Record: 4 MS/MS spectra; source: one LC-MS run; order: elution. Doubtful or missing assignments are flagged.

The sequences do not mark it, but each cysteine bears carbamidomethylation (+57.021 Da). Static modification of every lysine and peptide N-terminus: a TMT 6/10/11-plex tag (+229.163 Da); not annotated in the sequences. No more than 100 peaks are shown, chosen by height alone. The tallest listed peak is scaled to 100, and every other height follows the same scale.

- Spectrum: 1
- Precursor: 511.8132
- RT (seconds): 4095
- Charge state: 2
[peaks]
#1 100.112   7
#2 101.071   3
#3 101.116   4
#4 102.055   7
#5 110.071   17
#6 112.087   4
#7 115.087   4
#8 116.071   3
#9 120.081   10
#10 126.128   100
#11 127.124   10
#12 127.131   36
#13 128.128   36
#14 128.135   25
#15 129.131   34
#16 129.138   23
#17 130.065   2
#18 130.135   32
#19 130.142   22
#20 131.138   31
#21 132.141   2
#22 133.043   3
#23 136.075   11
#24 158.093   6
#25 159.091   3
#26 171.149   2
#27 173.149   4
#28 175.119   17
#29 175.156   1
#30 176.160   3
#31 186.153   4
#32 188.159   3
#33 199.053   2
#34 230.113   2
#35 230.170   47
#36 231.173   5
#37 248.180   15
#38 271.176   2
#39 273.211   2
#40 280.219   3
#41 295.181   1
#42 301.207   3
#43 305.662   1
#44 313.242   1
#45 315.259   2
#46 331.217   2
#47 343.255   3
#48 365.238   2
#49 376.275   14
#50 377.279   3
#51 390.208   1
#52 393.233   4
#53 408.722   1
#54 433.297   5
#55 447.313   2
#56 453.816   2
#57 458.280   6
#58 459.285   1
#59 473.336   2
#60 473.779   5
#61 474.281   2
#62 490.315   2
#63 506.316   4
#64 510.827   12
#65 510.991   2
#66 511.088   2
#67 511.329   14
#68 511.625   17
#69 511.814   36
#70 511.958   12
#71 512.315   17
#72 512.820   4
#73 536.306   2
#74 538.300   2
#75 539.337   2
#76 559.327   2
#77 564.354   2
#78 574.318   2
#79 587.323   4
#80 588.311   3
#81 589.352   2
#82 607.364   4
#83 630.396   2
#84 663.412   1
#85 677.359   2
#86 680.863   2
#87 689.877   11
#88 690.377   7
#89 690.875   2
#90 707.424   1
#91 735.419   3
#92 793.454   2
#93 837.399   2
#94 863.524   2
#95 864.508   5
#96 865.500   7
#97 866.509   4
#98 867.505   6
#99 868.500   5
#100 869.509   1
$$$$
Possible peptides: unknown

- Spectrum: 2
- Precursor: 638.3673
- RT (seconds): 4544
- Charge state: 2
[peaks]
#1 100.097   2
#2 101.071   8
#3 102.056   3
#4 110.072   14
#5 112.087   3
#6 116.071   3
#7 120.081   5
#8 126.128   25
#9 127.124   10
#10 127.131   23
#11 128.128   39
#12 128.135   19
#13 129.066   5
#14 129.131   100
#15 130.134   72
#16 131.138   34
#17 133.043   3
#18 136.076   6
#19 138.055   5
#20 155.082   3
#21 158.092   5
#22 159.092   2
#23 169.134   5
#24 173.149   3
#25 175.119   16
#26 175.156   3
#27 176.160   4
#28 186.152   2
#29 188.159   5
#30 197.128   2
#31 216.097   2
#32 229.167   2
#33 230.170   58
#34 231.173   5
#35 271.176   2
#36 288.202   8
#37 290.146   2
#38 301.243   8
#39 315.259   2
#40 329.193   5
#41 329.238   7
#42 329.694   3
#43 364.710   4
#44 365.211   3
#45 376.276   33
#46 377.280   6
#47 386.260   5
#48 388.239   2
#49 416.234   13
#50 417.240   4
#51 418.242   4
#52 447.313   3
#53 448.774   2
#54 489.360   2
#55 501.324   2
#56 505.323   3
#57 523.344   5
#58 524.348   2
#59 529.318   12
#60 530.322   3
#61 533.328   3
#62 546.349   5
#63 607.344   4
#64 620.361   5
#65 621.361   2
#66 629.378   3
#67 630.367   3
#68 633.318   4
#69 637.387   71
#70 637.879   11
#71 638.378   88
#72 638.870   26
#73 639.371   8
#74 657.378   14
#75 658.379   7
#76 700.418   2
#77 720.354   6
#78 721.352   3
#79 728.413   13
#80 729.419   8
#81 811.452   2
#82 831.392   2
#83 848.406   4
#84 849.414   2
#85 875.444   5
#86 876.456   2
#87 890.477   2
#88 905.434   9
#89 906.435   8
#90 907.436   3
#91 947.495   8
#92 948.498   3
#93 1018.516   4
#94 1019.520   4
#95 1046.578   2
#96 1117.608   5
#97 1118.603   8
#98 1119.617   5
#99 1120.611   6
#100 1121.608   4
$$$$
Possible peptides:
1) VGPWCAK: low
What each peak is:
  376.276 y1
  447.313 y2
  607.344 y3
  890.477 y5
  947.495 y6
  329.238 b1
  386.260 b2
  301.243 a1
  133.043 imm C(cam)
  159.092 imm W
  230.170 intact tag
  126.128 reporter ion
  127.124 reporter ion
  127.131 reporter ion
  128.128 reporter ion
  128.135 reporter ion
  129.131 reporter ion
  130.134 reporter ion
  131.138 reporter ion
  231.173 intact tag+i
  377.280 y1+i
  948.498 y6+i

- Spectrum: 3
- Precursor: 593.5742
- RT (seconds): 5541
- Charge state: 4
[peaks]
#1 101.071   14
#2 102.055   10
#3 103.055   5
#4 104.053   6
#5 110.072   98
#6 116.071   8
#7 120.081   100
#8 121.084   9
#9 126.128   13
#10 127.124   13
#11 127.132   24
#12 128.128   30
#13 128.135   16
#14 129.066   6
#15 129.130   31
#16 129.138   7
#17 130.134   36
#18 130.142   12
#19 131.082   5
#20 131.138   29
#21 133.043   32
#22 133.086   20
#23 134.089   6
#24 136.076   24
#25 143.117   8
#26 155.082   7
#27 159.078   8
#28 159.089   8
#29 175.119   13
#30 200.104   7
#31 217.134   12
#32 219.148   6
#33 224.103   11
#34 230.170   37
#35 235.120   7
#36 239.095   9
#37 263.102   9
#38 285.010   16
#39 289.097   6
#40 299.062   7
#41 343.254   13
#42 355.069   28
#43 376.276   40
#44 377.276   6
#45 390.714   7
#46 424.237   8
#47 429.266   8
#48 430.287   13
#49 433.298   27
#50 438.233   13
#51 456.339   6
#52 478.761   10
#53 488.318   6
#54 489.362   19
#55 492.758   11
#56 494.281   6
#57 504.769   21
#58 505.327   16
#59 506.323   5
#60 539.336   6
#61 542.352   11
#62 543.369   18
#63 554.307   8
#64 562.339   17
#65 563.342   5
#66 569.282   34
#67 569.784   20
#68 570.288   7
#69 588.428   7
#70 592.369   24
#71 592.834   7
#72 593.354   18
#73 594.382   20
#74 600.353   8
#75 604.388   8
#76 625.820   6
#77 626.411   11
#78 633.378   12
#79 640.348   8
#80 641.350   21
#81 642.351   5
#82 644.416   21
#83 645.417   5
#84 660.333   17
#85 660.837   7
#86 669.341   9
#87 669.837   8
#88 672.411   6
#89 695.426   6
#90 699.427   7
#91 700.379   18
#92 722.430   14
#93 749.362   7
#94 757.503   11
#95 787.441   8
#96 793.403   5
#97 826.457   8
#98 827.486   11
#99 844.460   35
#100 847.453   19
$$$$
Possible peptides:
1) LEQVLHADSGPCLPHLLSR: low
What each peak is:
  175.119 y1
  488.318 y4
  722.430 y6
  343.254 b1
  600.353 b3
  699.427 b4
  640.348 b10^2
  101.071 imm Q
  102.055 imm E
  110.072 imm H
  133.043 imm C(cam)
  230.170 intact tag
  126.128 reporter ion
  127.124 reporter ion
  127.132 reporter ion
  128.128 reporter ion
  128.135 reporter ion
  129.130 reporter ion
  129.138 reporter ion
  130.134 reporter ion
  130.142 reporter ion
  131.138 reporter ion

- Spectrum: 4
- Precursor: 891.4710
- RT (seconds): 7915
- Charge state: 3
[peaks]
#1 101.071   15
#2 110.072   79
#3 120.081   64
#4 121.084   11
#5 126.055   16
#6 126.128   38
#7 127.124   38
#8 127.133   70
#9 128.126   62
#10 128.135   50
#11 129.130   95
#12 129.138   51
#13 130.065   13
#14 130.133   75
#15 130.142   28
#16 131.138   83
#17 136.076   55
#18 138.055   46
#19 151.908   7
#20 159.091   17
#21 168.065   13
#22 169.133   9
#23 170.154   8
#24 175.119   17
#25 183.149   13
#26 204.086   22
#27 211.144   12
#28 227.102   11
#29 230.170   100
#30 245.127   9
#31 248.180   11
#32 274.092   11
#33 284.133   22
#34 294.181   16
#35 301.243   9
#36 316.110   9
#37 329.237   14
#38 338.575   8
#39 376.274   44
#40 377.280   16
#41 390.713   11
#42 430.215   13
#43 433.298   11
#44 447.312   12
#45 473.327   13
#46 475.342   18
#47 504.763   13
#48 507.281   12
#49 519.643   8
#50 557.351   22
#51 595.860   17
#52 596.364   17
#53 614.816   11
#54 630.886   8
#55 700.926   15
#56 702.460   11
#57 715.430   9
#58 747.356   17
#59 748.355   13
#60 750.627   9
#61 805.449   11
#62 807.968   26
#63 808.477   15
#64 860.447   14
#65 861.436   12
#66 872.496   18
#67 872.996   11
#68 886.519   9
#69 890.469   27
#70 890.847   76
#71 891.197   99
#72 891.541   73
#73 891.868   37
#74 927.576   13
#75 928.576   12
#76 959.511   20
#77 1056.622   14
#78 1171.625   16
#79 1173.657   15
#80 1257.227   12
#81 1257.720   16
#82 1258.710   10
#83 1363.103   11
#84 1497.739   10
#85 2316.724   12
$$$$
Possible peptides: no peptide assigned

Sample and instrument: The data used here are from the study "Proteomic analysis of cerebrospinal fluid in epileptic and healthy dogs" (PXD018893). The specimen is from Canis lupus familiaris. CSF proteins (35 µg) reduced, alkylated, acetone-precipitated, trypsin-digested, TMT sixplex labelled with pooled internal standard; nanoLC on 50 cm PepMap C18, 120 min gradient, Q Exactive Plus positive mode DDA Top8 with HCD. Sample details: material: cerebrospinal fluid. Digestion was done with trypsin. Instrument for these spectra: Q Exactive Plus.